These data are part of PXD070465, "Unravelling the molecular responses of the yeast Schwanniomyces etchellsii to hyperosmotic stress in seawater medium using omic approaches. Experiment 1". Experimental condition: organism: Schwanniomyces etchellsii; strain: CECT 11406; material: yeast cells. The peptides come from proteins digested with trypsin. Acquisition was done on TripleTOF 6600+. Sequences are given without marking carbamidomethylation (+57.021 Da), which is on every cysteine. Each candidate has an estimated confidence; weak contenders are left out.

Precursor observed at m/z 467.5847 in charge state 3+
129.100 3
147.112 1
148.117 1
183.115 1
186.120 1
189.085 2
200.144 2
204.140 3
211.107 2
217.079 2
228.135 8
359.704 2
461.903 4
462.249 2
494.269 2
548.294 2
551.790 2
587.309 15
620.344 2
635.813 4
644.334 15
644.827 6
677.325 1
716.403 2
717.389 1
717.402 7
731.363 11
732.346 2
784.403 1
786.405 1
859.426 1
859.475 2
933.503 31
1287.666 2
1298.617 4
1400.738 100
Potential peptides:
#1 INADKKPDESVGK [0.99]
Theoretical neutral mass: 1399.7307 Da
Precursor error: +1.1 ppm
Backbone bonds with an ion: 6 of 12
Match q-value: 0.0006
Residues whose order the peaks leave open: P7-G12
Interpreted peaks: y1 +K at 147.112; y7 at 731.363; y9++ +KK at 494.269; y10++ +D at 551.790; y11++ +A at 587.309; y12 +N at 1287.666; y12++ at 644.334; b2 +IN at 228.135; y12-NH3++ at 635.813; b2-NH3 at 211.107; p-NH3+++ at 461.903; p at 1400.738